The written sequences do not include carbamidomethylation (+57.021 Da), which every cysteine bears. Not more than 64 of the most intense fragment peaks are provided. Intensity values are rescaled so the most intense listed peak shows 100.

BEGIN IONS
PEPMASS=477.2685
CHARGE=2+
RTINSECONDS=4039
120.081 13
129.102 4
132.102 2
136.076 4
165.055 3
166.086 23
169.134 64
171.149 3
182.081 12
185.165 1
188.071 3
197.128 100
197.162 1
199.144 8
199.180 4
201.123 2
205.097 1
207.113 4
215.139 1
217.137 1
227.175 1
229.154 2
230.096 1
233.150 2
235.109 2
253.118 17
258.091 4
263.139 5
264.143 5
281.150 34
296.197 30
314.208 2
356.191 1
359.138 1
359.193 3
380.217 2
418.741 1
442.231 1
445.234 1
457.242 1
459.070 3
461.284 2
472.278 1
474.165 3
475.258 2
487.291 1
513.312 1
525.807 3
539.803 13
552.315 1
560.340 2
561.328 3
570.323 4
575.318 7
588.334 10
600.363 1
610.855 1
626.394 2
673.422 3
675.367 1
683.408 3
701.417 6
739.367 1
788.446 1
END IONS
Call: KTSGTLISF, very strong
PTMs: none
Molecular formula: C43H72N10O14
Monoisotopic mass: 952.5229 Da
Explained intensity: 19%
Backbone bonds with an ion: 3 of 8
Protein: NAD(P) transhydrogenase, mitochondrial (NNT, Q13423)
Residues: 146-154
Taxon: Homo sapiens
Residues whose order the peaks leave open: K1-L6
Ion assignments: imm(F) 120.081, y1 166.086, y2-H2O 235.109, y2 253.118, b4-H2O 356.191, b5-H2O 457.242, a6 560.340, b6-H2O 570.323, b6 588.334, a7 673.422, b7-H2O 683.408, b7 701.417, b8 788.446

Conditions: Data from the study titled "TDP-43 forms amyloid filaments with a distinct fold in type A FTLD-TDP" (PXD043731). This one is from Homo sapiens. Proteins were digested with chymotrypsin. MS instrument: Orbitrap Eclipse | fragmentation: HCD.